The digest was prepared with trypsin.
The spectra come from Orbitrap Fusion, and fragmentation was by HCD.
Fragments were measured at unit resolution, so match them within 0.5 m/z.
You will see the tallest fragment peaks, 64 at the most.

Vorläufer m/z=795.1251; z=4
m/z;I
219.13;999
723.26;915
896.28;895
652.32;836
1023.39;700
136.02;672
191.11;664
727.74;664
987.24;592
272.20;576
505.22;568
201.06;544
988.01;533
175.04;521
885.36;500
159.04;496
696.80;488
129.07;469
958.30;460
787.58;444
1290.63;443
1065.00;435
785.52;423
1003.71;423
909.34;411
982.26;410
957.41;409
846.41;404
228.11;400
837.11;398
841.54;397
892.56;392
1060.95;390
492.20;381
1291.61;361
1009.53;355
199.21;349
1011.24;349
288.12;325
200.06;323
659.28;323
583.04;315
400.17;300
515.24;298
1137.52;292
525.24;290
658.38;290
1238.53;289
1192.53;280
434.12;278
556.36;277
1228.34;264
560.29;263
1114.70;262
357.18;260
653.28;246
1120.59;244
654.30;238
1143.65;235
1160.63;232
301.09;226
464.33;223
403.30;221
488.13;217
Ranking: {"M(+15.99)ASGEPLNDDDRKPWLQALN(+0.98)DAAFAMQR": "40%", "M(+15.99)ASGEPLNDDDRKPWLQ(+0.98)ALNDAAFAMQR": "20%", "M(+15.99)ASGEPLN(+0.98)DDDRKPWLQALNDAAFAMQR": "20%", "M(+15.99)ASGEPLNDDDR(+0.98)KPWLQALNDAAFAMQR": "10%"}
Too few site-determining ions to place the modification firmly.
Assignments (best match): 175.04: y1, 434.12: y3, 505.22: y4, 652.32: y5, 723.26: y6, 909.34: y8, 1137.52: y10, 1238.53: y21++, 896.28: y23+++, 958.30: y25+++, 987.24: y26+++, 219.13: b2, 492.20: b5, 659.28: b12++, 515.24: b14+++, 1192.53: b21++, 1228.34: b22++, 488.13: y4-NH3, 201.06: b2-H2O, 191.11: a2, 159.04: W immonium, 653.28: y5 iso1